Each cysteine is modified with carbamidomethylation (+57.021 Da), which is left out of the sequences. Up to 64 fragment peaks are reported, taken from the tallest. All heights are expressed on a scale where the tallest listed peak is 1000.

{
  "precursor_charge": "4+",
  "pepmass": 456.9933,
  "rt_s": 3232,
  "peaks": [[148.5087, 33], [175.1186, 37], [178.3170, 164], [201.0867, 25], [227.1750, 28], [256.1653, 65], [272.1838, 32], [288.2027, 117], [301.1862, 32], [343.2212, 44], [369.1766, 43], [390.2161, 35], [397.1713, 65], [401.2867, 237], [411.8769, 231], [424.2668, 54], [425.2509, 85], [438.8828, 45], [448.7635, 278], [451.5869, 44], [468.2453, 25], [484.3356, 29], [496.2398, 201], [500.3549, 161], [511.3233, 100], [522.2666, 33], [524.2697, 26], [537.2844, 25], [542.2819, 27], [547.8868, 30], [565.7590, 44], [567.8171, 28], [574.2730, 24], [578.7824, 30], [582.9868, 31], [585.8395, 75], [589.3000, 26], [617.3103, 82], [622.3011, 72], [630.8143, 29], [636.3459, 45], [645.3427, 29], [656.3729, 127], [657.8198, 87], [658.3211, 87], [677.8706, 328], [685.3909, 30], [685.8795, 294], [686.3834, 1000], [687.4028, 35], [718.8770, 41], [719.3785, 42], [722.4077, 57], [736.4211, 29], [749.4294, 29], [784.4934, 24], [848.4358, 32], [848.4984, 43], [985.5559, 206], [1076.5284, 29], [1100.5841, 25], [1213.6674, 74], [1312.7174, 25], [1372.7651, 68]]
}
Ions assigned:
y(5)(2+): 256.1653
y(3): 301.1862
c(3): 390.2161
b(11)(3+): 438.8828
y(5): 511.3233
c(4): 537.2844
b(9)(2+): 565.7590
c(9)(2+): 574.2730
b(10)(2+): 622.3011
c(10)(2+): 630.8143
z(12)(2+): 645.3427
b(11)(2+): 657.8198
b(11)(2+)+i: 658.3211
z(13)(2+): 718.8770
z(13)(2+)+i: 719.3785
c(15)(2+): 848.4358
Hits: {"M[+15.9949]KPFIEHCALAPLPGK": "high, 90%"}
Elemental formula: C83H133N21O21S2 | Calculated monoisotopic mass: 1823.9426 Da | Error: +0.8 ppm | Intensity explained: 14% | Backbone bonds with an ion: 7 of 15 | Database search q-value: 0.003 | Precursor neutral mass: 1823.944 Da

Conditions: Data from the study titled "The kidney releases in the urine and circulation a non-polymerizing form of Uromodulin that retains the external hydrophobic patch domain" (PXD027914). The sample: organism: Homo sapiens; method: Orbitrap Fusion Lumos, trypsin digest, EThcD. The enzyme used for digestion was trypsin. Which fragmentation method? EThcD.